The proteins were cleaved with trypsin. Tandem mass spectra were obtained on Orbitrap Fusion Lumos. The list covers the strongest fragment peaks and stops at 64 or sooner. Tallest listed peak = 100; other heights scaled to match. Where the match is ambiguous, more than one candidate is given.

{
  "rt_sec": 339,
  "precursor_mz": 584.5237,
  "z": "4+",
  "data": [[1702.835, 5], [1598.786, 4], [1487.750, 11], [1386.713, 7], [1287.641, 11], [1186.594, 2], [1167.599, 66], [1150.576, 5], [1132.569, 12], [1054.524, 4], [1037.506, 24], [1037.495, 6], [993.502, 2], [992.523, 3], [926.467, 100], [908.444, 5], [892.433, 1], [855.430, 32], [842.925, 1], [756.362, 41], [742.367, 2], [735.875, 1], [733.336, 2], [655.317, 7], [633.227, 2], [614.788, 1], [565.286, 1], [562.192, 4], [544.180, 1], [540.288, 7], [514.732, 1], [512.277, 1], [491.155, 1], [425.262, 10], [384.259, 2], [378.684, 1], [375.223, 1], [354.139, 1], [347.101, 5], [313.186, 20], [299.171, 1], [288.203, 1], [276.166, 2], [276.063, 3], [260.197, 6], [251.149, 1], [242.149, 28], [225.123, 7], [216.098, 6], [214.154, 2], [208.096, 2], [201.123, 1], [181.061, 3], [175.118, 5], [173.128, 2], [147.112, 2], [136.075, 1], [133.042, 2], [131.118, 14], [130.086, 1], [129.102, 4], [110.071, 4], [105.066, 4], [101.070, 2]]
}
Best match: SQC(cam)DAASQTVTGHHLETHDLK
Confidence: 99%
Monoisotopic mass: 2334.0659 Da
Mass error: -0.1 ppm
Bond coverage: 15 of 20
Order not shown by the fragments: S1-Q2, C3-D4, S7-Q8, H14-L15, E16-T17
Identified fragments: 101.070 imm(Q); 110.071 imm(H); 129.102 y1-H2O; 130.086 y1-NH3; 133.042 imm(C(cam)); 147.112 y1; 216.098 b2; 260.197 y2; 375.223 y3; 491.155 b4; 512.277 y4; 544.180 b5-H2O; 562.192 b5; 565.286 y9²⁺; 633.227 b6; 735.875 y13-NH3²⁺; 742.367 y6; 842.925 y15-H2O²⁺; 992.523 y8; 1186.594 y10; 1287.641 y11; 1386.713 y12; 1487.750 y13; 1598.786 y14-NH3; 1702.835 y15